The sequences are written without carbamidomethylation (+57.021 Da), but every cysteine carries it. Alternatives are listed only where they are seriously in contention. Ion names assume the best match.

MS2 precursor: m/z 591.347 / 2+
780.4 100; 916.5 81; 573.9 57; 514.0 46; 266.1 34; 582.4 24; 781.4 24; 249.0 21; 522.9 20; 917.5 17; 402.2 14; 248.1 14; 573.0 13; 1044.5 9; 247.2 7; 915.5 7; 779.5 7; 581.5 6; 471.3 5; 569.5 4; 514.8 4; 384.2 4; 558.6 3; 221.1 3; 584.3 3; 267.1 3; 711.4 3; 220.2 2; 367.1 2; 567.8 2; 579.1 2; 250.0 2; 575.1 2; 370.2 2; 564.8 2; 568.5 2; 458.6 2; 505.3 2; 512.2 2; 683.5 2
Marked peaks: 780.4: y(7), 916.5: y(8), 514.0: y(9)-18^2, 266.1: b(2), 582.4: parent-18^2, 781.4: y(7) 13C, 249.0: b(2)-17, 522.9: y(9)^2, 917.5: y(8) 13C, 402.2: b(3), 248.1: b(2)-18, 1044.5: y(9), 384.2: b(3)-18, 584.3: y(5), 711.4: b(6), 370.2: y(3)
Candidates, best first:
#1 HQK[Label:13C(6)15N(2)]PVLTGQR[Label:13C(6)15N(4)] 99%
Modifications: a heavy SILAC label on K3 and a heavy SILAC label on R10; Elemental formula: C38[13C]12H86N12[15N]6O14; Explained intensity: 74%; Bonds covered: 6 of 9; Source protein: eIF5-mimic protein 1 (BZW2, Q9Y6E2); Position in protein: 4-13; Neutral mass: 1180.679 Da; Stretches of unproven order: P4-V5, G8-R10

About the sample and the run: Origin (species): Homo sapiens. Recorded for this sample: strain: HEK293; material: cells; genotype: stable BZW2 expression; extract: anti-FLAG immunoprecipitation. Protease: trypsin. The mass spectrometer used was Orbitrap Fusion, with CID as the fragmentation method. MS2 resolution: low (0.5 m/z tolerance).